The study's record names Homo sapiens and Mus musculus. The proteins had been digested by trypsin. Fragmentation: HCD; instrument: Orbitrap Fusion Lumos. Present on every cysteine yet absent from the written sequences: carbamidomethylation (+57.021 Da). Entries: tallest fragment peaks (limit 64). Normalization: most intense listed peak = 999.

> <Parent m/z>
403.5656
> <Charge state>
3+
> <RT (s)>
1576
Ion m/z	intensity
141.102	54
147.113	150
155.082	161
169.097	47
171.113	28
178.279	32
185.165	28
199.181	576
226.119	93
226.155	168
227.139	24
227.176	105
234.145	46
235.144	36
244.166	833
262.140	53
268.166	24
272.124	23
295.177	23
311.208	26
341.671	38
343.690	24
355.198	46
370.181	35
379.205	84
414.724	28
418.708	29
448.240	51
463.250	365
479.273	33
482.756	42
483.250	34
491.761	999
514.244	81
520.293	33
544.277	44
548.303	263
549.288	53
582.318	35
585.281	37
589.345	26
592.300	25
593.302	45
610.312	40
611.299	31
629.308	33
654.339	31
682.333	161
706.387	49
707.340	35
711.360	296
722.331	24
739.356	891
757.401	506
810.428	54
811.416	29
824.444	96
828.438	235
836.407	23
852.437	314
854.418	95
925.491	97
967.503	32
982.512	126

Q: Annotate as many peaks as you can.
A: 147.113 (y1 +K), 244.166 (y2 +P), 757.401 (y6), 379.205 (y6(2+)), 828.438 (y7 +A), 414.724 (y7(2+)), 925.491 (y8 +P), 463.250 (y8(2+)), 982.512 (y9 +G), 491.761 (y9(2+)), 548.303 (y10(2+) +L), 227.176 (b2 +IL), 226.155 (y2-H2O), 227.139 (y2-NH3), 355.198 (y3-H2O), 810.428 (y7-H2O), 811.416 (y7-NH3), 482.756 (y9-H2O(2+)), 483.250 (y9-NH3(2+)), 199.181 (a2), 141.102 (int. PA-CO), 155.082 (int. GP), 169.097 (int. PA), 171.113 (int. LG), 226.119 (int. GPA), 268.166 (int. LGP), 514.244 (int. PRME), 611.299 (int. PRMEP), 682.333 (int. PAPRME)

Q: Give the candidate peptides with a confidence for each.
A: ILGPAPRMEPK
ID confidence: very high

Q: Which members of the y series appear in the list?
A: y1, y2, y6, y7, y8, y9 and y10.

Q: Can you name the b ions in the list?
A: b2.